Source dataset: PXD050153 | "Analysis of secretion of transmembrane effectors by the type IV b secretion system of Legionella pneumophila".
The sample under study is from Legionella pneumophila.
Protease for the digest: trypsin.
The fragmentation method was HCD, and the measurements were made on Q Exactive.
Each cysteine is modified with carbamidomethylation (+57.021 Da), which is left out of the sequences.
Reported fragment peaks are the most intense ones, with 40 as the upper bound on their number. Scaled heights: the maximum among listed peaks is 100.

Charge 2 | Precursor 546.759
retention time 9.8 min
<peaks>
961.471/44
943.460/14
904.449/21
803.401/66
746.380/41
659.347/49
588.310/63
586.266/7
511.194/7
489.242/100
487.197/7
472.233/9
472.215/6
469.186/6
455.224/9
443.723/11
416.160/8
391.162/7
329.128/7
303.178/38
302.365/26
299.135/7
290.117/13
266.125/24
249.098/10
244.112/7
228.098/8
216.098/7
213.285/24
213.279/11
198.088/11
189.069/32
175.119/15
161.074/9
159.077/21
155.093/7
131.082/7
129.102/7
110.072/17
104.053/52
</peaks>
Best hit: MGTGSAVGEQR, 99%
Theoretical neutral mass: 1091.5030 Da; Matched intensity: 79%; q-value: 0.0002; Protein: Cell division protein FtsZ (ftsZ, A0A2S6EV62); Observed mass: 1091.503 Da
Assigned peaks:
<peaks>
961.471/44 (y10)
943.460/14 (y10-18)
904.449/21 (y9)
803.401/66 (y8)
746.380/41 (y7)
659.347/49 (y6)
588.310/63 (y5)
586.266/7 (b7-18)
511.194/7 (?)
489.242/100 (y4)
487.197/7 (b6-18)
472.233/9 (y10-18^2)
472.215/6 (y4-17)
469.186/6 (?)
455.224/9 (?)
443.723/11 (y9-18^2)
416.160/8 (b5-18)
391.162/7 (?)
329.128/7 (b4-18)
303.178/38 (y2)
302.365/26 (?)
299.135/7 (?)
290.117/13 (b3)
266.125/24 (?)
249.098/10 (?)
244.112/7 (?)
228.098/8 (?)
216.098/7 (int(GTG))
213.285/24 (?)
213.279/11 (?)
198.088/11 (int(GTG-18))
189.069/32 (b2)
175.119/15 (y1)
161.074/9 (a2)
159.077/21 (int(GT))
155.093/7 (?)
131.082/7 (int(GT-28))
129.102/7 (?)
110.072/17 (?)
104.053/52 (Imm-M)
</peaks>